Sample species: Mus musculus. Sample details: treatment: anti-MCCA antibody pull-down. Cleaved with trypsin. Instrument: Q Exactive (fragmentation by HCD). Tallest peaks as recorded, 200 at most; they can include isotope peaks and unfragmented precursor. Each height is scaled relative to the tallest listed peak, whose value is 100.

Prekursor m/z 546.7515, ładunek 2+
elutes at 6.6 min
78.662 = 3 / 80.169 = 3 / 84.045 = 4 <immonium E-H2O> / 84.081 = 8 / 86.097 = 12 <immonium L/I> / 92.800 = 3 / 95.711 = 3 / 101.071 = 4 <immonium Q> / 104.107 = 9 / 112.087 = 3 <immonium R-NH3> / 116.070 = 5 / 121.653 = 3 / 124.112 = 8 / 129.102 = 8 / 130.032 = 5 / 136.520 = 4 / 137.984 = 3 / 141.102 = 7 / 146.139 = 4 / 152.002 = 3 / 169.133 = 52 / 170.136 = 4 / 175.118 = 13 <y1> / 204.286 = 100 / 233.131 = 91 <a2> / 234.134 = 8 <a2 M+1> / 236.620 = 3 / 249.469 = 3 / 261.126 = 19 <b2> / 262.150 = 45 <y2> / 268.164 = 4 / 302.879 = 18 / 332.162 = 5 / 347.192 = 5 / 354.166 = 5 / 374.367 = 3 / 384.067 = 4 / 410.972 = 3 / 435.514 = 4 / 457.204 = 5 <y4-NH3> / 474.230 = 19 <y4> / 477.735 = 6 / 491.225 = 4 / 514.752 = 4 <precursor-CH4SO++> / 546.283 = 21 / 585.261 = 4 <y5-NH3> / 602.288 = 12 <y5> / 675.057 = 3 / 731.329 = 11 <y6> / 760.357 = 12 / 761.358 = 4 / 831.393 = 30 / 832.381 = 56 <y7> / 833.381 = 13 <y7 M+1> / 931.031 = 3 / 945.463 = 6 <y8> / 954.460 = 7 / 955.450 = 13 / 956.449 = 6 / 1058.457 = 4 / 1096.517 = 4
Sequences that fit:
1. M[Oxidation]ITEQPDSR | 99%
Modified residues: oxidation on M1
Chemical formula: C43H73N13O18S
Precursor error: -3.0 ppm
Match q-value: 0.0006
Protein: Nucleolysin TIAR (Tial1, P70318)
Protein's organism: Mus musculus